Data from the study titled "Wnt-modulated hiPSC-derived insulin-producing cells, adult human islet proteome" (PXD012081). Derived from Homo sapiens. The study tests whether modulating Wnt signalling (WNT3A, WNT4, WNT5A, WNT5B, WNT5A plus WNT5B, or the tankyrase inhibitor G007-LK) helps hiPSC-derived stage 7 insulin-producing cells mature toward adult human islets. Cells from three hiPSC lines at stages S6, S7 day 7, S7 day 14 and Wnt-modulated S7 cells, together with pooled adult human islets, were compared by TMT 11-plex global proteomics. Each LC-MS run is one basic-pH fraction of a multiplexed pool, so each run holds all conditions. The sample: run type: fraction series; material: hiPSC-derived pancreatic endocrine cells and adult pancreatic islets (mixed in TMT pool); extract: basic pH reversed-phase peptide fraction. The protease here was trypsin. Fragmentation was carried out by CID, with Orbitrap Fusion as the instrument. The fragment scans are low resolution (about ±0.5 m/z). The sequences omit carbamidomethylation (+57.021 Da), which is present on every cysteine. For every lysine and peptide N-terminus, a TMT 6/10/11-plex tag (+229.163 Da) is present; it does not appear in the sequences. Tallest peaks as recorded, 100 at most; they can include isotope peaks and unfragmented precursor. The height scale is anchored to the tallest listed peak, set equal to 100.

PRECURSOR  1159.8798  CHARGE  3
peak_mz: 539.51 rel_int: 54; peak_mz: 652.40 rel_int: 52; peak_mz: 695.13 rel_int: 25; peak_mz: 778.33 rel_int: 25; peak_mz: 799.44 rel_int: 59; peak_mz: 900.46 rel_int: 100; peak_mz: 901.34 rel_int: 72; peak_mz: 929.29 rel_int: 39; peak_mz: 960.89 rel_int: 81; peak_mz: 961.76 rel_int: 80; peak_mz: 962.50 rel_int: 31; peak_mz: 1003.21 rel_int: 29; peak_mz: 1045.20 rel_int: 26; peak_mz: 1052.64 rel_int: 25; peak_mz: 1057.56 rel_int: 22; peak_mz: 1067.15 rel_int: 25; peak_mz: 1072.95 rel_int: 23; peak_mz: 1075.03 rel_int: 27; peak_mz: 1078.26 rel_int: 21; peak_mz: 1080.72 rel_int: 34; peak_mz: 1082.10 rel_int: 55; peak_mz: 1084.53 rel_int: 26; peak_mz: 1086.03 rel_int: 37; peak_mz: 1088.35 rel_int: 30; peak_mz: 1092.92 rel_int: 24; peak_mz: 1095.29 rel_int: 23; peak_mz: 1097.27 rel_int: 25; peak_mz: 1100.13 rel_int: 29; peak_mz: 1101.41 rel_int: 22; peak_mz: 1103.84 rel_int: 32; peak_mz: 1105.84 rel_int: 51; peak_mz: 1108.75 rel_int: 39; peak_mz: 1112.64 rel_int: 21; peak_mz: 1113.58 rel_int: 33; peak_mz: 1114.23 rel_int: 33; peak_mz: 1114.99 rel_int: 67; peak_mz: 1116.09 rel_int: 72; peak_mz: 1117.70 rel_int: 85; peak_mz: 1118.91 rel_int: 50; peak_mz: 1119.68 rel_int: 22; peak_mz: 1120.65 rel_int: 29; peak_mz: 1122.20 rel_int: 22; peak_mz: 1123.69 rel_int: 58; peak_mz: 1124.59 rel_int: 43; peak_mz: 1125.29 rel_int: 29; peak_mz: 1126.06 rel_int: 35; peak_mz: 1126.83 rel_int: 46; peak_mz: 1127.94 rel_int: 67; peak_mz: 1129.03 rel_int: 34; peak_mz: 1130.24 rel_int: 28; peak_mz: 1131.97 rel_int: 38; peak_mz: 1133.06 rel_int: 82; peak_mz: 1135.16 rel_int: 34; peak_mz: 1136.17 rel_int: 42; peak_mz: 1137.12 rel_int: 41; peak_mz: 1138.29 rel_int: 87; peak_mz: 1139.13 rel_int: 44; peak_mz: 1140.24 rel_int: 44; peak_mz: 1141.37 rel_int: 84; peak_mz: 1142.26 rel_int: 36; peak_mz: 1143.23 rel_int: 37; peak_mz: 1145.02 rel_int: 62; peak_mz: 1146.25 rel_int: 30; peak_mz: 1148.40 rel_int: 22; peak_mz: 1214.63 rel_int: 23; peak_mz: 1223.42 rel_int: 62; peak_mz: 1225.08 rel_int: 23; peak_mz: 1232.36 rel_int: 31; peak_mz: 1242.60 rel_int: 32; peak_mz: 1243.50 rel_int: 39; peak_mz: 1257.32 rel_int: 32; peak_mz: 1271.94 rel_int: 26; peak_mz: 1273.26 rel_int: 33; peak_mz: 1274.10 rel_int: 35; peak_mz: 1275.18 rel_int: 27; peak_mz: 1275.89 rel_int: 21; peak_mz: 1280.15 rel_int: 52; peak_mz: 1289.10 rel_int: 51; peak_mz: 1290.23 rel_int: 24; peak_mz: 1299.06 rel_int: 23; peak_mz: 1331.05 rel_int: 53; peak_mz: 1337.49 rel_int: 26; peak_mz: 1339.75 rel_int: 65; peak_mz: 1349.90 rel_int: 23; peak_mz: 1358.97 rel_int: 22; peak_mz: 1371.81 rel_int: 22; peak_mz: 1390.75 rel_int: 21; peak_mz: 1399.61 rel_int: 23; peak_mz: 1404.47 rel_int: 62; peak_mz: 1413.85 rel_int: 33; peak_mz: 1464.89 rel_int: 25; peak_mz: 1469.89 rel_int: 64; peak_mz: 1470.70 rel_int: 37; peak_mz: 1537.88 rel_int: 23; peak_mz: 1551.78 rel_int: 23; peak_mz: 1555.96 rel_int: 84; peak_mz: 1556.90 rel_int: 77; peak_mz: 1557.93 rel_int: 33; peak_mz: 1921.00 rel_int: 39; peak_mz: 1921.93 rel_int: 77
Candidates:
1) LGHM[+15.9949]ACMVENECEDPSQETITFLYK at M+1: 0.85
2) LGHM[+15.9949]ACMVEN[+0.9840]ECEDPSQETITFLYK: 0.05
PTMs: oxidation on M4
Theoretical neutral mass: 3475.6174 Da
Precursor neutral mass: 3476.618 Da (M+1 peak)
Stretches of unproven order: L1-N10, E11-D14, P15-S16, T19-I20, Y24-K25
Explained peaks under the best match: 539.51 = y2+, 652.40 = y3+, 695.13 = b10++, 799.44 = y4+, 900.46 = y5+ or y13++, 1114.99 = y7+, 1117.70 = b17++, 1289.10 = b20++, 1339.75 = b21++, 1371.81 = y9+, 1469.89 = b23++, 1537.88 = y11-H2O+, 1555.96 = y11+, 1556.90 = y11+ M+1, 1921.93 = b14+